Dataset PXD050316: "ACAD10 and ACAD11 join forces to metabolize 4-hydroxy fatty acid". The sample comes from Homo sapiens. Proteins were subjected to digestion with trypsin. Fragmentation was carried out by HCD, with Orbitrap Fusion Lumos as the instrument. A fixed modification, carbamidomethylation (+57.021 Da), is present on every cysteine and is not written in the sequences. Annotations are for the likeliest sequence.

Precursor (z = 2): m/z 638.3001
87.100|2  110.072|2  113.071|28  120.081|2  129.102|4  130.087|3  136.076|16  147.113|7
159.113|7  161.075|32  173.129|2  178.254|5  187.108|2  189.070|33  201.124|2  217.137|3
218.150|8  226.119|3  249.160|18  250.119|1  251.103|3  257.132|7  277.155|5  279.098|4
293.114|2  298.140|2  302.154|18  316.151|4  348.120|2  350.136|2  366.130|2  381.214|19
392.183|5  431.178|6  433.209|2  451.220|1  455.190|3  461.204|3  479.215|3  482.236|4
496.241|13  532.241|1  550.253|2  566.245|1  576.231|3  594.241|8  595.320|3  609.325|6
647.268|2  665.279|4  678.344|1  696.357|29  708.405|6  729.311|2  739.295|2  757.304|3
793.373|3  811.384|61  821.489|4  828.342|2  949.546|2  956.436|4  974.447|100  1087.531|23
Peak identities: y1 +K (147.113); y2 +A (218.150); y3 +Y (381.214); y4 +D (496.241); y5 +L (609.325); y6 +S (696.357); y7 +D (811.384); y8 +Y (974.447); y9 +I (1087.531); b2 +GM (189.070); b3 +I (302.154); y1-H2O (129.102); y1-NH3 (130.087); y2-NH3 (201.124); y4-NH3 (479.215); y6-H2O (678.344); y7-H2O (793.373); y8-H2O (956.436); a2 (161.075); IY-CO internal (249.160); YD-CO internal (251.103); IY internal (277.155); YD internal (279.098); DSL-H2O internal (298.140); DSL internal (316.151); YDS-H2O internal (348.120); DYA internal (350.136); YDS internal (366.130); IYD internal (392.183); DSLD internal (431.178); Y immonium (136.076)
Rank 1: GMIYDSLDYAK
Posterior probability: 0.99
Other candidates: none in contention
Chemical formula: C57H86N12O19S
Explained intensity: 78%
Backbone bonds with an ion: 9 of 10
Protein: Small ribosomal subunit protein eS24 (RPS24, P62847)
Location: 73-83
Organism: Homo sapiens
Measured neutral mass: 1274.586 Da
Termini: one end was not made by the enzyme
Residues the ladder does not order: G1-M2